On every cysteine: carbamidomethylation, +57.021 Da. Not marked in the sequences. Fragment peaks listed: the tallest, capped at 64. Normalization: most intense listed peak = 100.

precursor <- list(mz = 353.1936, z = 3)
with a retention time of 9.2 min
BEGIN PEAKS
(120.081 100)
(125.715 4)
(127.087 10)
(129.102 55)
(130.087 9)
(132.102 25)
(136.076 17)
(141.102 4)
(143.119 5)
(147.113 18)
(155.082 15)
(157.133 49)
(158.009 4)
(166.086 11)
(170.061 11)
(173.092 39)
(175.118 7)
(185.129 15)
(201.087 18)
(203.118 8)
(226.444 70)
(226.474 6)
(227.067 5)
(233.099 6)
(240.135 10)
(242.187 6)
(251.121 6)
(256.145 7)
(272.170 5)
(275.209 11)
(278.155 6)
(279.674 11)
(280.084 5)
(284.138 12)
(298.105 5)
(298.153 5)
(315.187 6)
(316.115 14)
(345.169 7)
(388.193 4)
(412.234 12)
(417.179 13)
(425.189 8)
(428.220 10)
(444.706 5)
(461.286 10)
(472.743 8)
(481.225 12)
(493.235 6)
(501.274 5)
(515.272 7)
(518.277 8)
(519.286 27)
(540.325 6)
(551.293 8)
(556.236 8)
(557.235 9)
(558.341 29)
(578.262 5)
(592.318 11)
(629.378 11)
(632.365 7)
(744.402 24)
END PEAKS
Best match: LAEDAPWKK 99%
Monoisotopic mass: 1056.5604 Da | Precursor mass error: -1.3 ppm | Share of listed intensity explained: 34% | Bonds covered: 8 of 8 | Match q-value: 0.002
What each peak is:
* 147.113 = y1
* 275.209 = y2
* 461.286 = y3
* 558.341 = y4
* 279.674 = y4(2+)
* 629.378 = y5
* 315.187 = y5(2+)
* 744.402 = y6
* 472.743 = y8(2+)
* 185.129 = b2
* 129.102 = y1-18
* 130.087 = y1-17
* 428.220 = y7-18(2+)
* 157.133 = a2
* 298.105 = internal AED-18
* 316.115 = internal AED
* 412.234 = internal PWK

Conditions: Sample organism: Homo sapiens. The study develops injectable hydrogels from decellularized human placental extracellular matrix, with and without tannic acid crosslinking, for wound healing. Proteomics was used to characterise the protein content of the decellularized placental matrix; the runs form no compared groups. Conditions of this sample: material: decellularized placental extracellular matrix. Protein digestion was performed with trypsin. What were the spectra measured on? Orbitrap Exploris 480.